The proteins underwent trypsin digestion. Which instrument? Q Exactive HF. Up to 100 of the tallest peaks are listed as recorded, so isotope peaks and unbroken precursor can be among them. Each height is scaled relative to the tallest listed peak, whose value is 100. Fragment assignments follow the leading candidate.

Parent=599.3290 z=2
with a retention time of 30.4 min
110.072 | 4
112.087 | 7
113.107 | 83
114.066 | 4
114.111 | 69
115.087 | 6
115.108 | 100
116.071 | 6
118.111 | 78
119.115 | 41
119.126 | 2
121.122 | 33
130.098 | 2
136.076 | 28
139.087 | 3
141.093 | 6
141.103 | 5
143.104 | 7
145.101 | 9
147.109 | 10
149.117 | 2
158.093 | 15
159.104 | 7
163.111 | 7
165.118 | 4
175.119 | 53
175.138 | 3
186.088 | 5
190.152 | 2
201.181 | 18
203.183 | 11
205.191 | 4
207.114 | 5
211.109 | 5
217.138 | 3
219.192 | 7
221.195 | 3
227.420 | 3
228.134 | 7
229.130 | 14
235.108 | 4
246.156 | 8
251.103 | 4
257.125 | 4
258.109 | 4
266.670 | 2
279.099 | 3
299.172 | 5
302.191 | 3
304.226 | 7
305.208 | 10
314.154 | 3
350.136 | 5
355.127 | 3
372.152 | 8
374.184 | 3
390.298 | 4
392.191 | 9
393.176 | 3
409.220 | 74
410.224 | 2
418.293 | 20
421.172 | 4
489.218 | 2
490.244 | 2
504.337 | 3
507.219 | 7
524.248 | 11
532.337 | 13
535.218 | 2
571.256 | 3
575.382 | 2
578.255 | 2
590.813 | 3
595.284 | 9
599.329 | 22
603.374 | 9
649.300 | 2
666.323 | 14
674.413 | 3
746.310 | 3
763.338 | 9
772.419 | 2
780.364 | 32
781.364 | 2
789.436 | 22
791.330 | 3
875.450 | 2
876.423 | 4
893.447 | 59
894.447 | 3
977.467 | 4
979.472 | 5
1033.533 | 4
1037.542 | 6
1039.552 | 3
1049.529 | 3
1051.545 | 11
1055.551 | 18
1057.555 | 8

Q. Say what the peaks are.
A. 175.119 [y1] | 246.156 [y2] | 409.220 [y3] | 524.248 [y4] | 595.284 [y5] | 666.323 [y6] | 780.364 [y7] | 418.293 [b1] | 532.337 [b2] | 603.374 [b3] | 674.413 [b4] | 789.436 [b5] | 158.093 [y1-NH3] | 229.130 [y2-NH3] | 392.191 [y3-NH3] | 507.219 [y4-NH3] | 578.255 [y5-NH3] | 649.300 [y6-NH3] | 763.338 [y7-NH3] | 772.419 [b5-NH3] | 390.298 [a1] | 504.337 [a2] | 575.382 [a3] | 590.813 [precursor-NH3^2] | 599.329 [precursor^2] | 186.088 [internal-NA] | 207.114 [internal-YA-CO] | 235.108 [internal-YA] | 251.103 [internal-DY-CO] | 257.125 [internal-NAA] | 258.109 [internal-AAD] | 279.099 [internal-DY] | 350.136 [internal-ADY] | 372.152 [internal-NAAD] | 421.172 [internal-AADY] | 112.087 [R-NH3 immonium] | 136.076 [Y immonium] | 113.107 [tag reporter] | 114.111 [tag reporter] | 115.108 [tag reporter] | 118.111 [tag reporter] | 119.115 [tag reporter] | 121.122 [tag reporter] | 410.224 [y3+i] | 781.364 [y7+i]

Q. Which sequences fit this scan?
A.
1. [+304.2054]-INAADYAR 99%

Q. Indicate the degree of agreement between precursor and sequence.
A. The calculated m/z comes out at 599.3301, for an error of -1.8 ppm.